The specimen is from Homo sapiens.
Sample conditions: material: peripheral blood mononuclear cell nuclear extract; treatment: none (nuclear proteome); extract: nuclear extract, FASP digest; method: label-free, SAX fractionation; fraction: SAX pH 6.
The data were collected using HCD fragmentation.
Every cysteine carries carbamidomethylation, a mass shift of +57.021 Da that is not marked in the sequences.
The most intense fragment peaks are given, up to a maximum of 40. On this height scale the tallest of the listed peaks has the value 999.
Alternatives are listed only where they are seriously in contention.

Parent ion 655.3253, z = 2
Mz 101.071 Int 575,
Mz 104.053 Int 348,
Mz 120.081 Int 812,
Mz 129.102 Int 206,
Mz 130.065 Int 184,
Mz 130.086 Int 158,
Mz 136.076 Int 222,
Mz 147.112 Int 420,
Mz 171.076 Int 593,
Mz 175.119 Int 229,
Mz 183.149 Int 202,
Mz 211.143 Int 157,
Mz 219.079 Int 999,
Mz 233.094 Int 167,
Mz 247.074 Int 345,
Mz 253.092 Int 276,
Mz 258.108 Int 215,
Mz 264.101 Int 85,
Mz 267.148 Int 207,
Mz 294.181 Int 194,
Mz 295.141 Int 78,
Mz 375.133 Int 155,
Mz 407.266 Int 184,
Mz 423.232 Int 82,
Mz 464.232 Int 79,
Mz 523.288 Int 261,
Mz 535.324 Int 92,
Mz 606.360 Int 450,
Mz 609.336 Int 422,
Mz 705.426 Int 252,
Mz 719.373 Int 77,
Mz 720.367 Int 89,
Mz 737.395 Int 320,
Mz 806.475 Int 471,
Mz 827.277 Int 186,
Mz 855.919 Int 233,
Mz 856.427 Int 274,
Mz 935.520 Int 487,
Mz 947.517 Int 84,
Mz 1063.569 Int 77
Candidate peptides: {"DMQETVAQLFK": 0.99}
PTMs: none | Elemental formula: C57H92N14O19S | Theoretical neutral mass: 1308.6384 Da | Precursor mass error: -1.8 ppm | Source protein: Multimerin-1 (MMRN1, Q13201) | Precursor neutral mass: 1308.636 Da | Residues whose order the peaks leave open: D1-M2
Fragment assignments: 101.071 Q immonium; 104.053 M immonium; 120.081 F immonium; 129.102 y1-H2O+; 130.086 y1-NH3+; 147.112 y1+; 219.079 a2+; 247.074 b2+; 258.108 int. QE; 294.181 y2+; 375.133 b3+; 407.266 y3+; 523.288 y9-H2O++; 535.324 y4+; 606.360 y5+; 705.426 y6+; 806.475 y7+; 935.520 y8+; 1063.569 y9+